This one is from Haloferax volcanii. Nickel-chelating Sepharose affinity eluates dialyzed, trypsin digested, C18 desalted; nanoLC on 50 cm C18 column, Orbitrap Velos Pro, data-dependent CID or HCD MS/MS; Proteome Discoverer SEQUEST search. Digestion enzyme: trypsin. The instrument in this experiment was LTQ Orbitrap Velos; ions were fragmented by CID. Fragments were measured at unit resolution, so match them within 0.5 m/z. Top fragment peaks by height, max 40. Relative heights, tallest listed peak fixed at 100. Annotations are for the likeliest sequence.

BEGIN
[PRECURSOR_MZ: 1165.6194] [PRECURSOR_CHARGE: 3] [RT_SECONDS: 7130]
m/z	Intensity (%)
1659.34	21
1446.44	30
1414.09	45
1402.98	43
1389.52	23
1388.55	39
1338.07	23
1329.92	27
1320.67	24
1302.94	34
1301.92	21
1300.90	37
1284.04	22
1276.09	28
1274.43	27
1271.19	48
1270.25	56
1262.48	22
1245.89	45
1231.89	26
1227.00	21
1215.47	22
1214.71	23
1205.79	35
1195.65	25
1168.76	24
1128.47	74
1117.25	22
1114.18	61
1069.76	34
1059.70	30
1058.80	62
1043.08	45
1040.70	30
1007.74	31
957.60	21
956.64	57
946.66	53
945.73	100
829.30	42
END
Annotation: 945.73 (y10), 1058.80 (y11 +I), 1300.90 (y13 +NK), 1414.09 (y14 +I), 829.30 (y17 2+ +GSV), 1270.25 (y27 2+), 1388.55 (y29 2+ +HV), 956.64 (b8), 1069.76 (b9 +L), 1168.76 (b10 +V), 1276.09 (b25 2+), 946.66 (y10 isotope), 957.60 (b8 isotope), 1059.70 (y11 isotope), 1301.92 (y13 isotope)
ID: YLNDVDHVLVGADAVAADGSVINKIGTSGLAVNAR - fairly high
Elemental formula: C151H248N44O51
Monoisotopic mass: 3493.8165 Da
Precursor mass error: +5.7 ppm
Intensity explained: 45%
Bonds covered: 9 of 34
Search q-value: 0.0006
Source protein: Ribose 1,5-bisphosphate isomerase (HVO_0966, D4GV73)
Protein's organism: Haloferax volcanii
Precursor neutral mass: 3493.836 Da
Stretches of unproven order: Y1-D6, H7-V8, G11-D18, G19-V21, N23-K24, G26-R35